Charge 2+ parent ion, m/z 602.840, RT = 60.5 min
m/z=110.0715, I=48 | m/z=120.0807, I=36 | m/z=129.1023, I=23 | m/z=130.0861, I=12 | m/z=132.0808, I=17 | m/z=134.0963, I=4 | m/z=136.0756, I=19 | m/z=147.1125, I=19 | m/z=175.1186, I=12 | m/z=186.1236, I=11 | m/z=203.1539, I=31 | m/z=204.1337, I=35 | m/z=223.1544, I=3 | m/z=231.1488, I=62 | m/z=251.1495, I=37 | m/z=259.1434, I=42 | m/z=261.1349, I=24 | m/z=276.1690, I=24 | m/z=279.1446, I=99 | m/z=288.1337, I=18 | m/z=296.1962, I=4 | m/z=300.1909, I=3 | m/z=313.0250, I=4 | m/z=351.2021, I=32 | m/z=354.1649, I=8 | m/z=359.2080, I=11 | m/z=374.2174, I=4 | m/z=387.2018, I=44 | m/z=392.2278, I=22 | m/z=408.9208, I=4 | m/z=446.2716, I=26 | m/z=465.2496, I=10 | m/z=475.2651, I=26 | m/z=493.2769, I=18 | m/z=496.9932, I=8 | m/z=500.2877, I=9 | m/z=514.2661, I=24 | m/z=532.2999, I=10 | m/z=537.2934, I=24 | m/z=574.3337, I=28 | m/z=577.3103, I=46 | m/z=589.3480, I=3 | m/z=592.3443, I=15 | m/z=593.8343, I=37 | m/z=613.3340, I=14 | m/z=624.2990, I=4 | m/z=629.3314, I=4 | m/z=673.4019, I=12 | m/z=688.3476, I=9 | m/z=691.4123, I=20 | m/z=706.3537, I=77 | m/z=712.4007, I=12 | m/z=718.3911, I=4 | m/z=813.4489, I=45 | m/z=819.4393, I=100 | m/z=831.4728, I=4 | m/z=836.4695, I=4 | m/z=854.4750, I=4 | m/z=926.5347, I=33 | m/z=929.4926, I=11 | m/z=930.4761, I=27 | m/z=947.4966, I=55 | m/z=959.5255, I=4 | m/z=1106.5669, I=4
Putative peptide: [+42.0106]-VHLTVVYFGK
Chance of being right: 99%
Molecular formula: C59H89N13O14 | Calculated monoisotopic mass: 1203.6652 Da | Matched intensity: 50% | From protein: Chondroitin sulfate N-acetylgalactosaminyltransferase 1 (CSGALNACT1, Q8TDX6) | Position in protein: 294-303 | Protein's organism: Homo sapiens | Order taken from the database: none
Labelled peaks: 279.1446: b2+; 110.0715: imm H; 813.4489: y7+; 251.1495: a2+; 593.8343: prec-H2O++; 120.0807: imm F; 204.1337: y2+; 926.5347: y8+; 351.2021: y3+; 574.3337: b5-H2O+; 475.2651: b4-H2O+; 514.2661: y4+; 261.1349: b2-H2O+; 129.1023: y1-H2O+; 392.2278: b3+; 691.4123: b6+; 136.0756: imm Y; 147.1125: y1+; 493.2769: b4+; 592.3443: b5+; 613.3340: y5+; 130.0861: y1-NH3+; 673.4019: b6-H2O+; 712.4007: y6+; 186.1236: y2-H2O+; 532.2999: y9++; 854.4750: b7+; 836.4695: b7-H2O+; 374.2174: b3-H2O+; 300.1909: internal-TVV

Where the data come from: Sampled organism(s): Homo sapiens. Enzyme: trypsin. Fragmentation used: HCD.